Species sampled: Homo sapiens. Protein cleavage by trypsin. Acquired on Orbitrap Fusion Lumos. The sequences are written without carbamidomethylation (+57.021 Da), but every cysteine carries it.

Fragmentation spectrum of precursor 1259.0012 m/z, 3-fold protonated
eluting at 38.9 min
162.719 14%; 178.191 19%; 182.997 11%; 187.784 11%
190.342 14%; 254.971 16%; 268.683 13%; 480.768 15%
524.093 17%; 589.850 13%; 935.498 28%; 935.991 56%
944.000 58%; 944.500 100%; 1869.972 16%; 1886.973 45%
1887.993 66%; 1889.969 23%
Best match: AVYLLSAGQDVQGTSVIANLPFLM[Oxidation]RQNPTETLRR - about even
Precursor neutral mass: 3773.982 Da
Peak labels:
162.719 14% n/a; 178.191 19% n/a; 182.997 11% n/a; 187.784 11% n/a
190.342 14% n/a; 254.971 16% n/a; 268.683 13% n/a; 480.768 15% n/a
524.093 17% n/a; 589.850 13% n/a; 935.498 28% y15-18^2; 935.991 56% y15-17^2
944.000 58% n/a; 944.500 100% y15^2; 1869.972 16% b19-18; 1886.973 45% n/a
1887.993 66% b19; 1889.969 23% n/a